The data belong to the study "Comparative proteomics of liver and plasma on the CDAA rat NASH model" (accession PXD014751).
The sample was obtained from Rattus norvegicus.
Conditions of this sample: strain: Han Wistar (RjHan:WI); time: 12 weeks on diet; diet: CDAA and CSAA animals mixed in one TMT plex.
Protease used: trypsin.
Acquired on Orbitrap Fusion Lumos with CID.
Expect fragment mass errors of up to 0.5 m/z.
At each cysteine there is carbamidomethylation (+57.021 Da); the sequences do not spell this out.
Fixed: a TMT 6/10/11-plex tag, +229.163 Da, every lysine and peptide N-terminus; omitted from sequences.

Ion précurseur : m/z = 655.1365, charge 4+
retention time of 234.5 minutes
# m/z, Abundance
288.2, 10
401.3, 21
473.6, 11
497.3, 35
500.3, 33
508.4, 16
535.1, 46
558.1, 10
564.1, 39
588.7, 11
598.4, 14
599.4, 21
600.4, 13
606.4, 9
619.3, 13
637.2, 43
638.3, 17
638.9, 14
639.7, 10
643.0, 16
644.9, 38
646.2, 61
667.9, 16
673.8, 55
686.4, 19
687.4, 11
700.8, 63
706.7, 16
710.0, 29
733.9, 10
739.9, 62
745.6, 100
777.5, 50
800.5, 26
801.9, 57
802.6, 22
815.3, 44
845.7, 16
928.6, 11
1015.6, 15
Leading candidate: KFEAEILEAISQNSVVIIR (prob. 0.99)
Modifications: only the fixed ones
Chemical formula: C113[13C]8H203N27[15N]2O34
Monoisotopic mass: 2616.5256 Da
Bonds covered: 10 of 18
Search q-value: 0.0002
Taxon: Rattus norvegicus
Measured neutral mass: 2616.517 Da
Order not fixed by the main ion series: K1-E8, I18-R19
Fragment annotation: y2 at 288.2; y3 at 401.3; y4 at 500.3; y9 2+ at 508.4; y5 at 599.4; y6 at 686.4; y6 iso1 at 687.4; b8 2+ at 710.0; b9 2+ at 745.6; y7 at 800.5; b10 2+ at 801.9; b11 2+ at 845.7; y8 at 928.6; y9 at 1015.6